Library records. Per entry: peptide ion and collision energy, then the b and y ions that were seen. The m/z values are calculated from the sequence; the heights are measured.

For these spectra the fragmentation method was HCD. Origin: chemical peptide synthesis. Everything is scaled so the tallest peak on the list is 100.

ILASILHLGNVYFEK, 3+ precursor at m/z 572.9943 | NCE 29
[147.113,4] (y1); [227.175,22] (b2); [276.155,4] (y2); [298.213,2] (b3)
[374.739,1] (b7²⁺); [385.245,3] (b4); [423.224,6] (y3); [498.329,1] (b5)
[553.785,15] (y9²⁺); [586.287,4] (y4); [610.327,9] (y10²⁺); [666.869,4] (y11²⁺)
[685.356,1] (y5); [710.385,16] (y12²⁺); [745.904,100] (y13²⁺); [748.472,2] (b7)
[799.398,2] (y6); [802.446,40] (y14²⁺); [856.420,18] (y7); [969.504,14] (y8)
[1106.563,14] (y9); [1219.647,4] (y10)

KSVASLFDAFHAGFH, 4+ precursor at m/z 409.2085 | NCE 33
[156.077,100] (y1); [216.134,4] (b2); [284.635,42] (y5²⁺); [303.145,9] (y2)
[315.203,10] (b3); [350.159,1] (y9³⁺); [358.169,25] (y6²⁺); [360.167,22] (y3)
[386.240,14] (b4); [393.688,27] (y7²⁺); [431.204,46] (y4); [451.201,46] (y8²⁺)
[473.272,39] (b5); [524.735,22] (y9²⁺); [568.263,31] (y5); [581.277,1] (y10²⁺)
[586.356,15] (b6); [715.331,10] (y6); [786.368,6] (y7); [901.395,6] (y8)
[1048.464,1] (y9)

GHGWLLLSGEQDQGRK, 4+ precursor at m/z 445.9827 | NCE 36
[147.113,49] (y1); [195.088,52] (b2); [252.109,45] (b3); [360.235,19] (y3)
[366.193,6] (y6²⁺); [438.188,31] (b4); [459.225,34] (y8²⁺); [488.294,89] (y4)
[502.741,81] (y9²⁺); [551.273,100] (b5); [559.283,20] (y10²⁺); [603.321,54] (y5)
[664.357,35] (b6); [731.379,47] (y6); [860.422,7] (y7); [917.444,22] (y8)
[1004.476,27] (y9)

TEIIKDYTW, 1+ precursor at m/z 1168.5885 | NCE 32
[231.098,60] (b2); [344.182,100] (b3); [457.266,17] (b4); [700.388,56] (b6)
[712.330,45] (y5); [825.414,14] (y6); [863.451,38] (b7); [964.499,16] (b8)